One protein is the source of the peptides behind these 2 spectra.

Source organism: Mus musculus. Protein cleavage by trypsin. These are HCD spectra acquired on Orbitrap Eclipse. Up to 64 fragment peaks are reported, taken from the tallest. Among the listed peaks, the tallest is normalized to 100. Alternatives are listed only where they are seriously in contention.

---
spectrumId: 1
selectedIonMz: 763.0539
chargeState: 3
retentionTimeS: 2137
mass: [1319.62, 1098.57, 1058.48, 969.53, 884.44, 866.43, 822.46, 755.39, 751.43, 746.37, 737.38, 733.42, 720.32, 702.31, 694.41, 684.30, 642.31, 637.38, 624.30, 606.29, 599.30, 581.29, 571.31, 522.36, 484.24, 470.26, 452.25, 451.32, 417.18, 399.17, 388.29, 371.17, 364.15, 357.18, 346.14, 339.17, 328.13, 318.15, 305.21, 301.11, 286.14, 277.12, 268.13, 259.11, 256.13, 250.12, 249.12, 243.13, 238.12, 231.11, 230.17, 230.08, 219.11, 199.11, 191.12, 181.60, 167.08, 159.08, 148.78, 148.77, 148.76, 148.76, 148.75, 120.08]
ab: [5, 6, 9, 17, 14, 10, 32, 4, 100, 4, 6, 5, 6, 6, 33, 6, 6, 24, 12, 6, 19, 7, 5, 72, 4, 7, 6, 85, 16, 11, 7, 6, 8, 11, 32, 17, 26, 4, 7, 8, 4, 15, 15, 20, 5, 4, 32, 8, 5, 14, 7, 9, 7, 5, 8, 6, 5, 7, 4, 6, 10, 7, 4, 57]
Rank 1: EFSAPSTPTGTLEFAGGDAK(tmtpro) (prob. 99%)
Ion assignments: 120.08 imm F, 159.08 int. SA, 191.12 int. FA-CO, 199.11 int. TP, 219.11 int. FA, 230.08 int. GGD, 238.12 int. SAP-H2O, 243.13 int. LE, 249.12 a2, 256.13 int. SAP, 259.11 b2-H2O, 268.13 int. PST-H2O, 277.12 b2, 286.14 int. PST, 301.11 int. AGGD, 305.21 tag ion, 346.14 b3-H2O, 357.18 int. APST, 364.15 b3, 417.18 b4-H2O, 451.32 y1, 470.26 int. PTGTL, 484.24 int. PSTPT, 522.36 y2, 599.30 int. PTGTLE, 637.38 y3, 694.41 y4, 702.31 b7-H2O, 720.32 b7, 733.42 y5-H2O, 751.43 y5, 822.46 y6, 969.53 y7, 1058.48 b11-H2O, 1098.57 y8

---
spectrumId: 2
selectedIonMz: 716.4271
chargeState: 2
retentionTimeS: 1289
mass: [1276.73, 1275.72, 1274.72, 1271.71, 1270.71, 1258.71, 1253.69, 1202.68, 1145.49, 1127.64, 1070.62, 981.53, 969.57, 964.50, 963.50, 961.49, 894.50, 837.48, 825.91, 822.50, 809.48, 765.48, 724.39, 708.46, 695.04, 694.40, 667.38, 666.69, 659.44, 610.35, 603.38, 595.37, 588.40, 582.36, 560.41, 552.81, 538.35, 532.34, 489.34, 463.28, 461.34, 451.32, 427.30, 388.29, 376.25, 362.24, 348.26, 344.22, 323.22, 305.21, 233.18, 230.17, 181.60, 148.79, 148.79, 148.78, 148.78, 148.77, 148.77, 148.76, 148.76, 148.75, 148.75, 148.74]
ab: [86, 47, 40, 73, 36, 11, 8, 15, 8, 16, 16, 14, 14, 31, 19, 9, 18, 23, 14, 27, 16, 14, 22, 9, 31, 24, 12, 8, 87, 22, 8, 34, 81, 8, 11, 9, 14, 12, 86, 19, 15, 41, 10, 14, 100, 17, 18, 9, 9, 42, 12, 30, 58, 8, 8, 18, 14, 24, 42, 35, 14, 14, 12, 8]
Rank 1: (tmtpro)-GTFGGLGSK(tmtpro) (prob. 99%)
Ion assignments: 305.21 tag ion, 362.24 b1, 451.32 y1, 463.28 b2, 538.35 y2, 582.36 a3, 595.37 y3, 610.35 b3, 667.38 b4, 708.46 y4, 724.39 b5, 765.48 y5, 809.48 a6, 822.50 y6, 837.48 b6, 894.50 b7, 969.57 y7, 981.53 b8, 1070.62 y8

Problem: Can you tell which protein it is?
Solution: AHNAK nucleoprotein (Ahnak, E9Q616).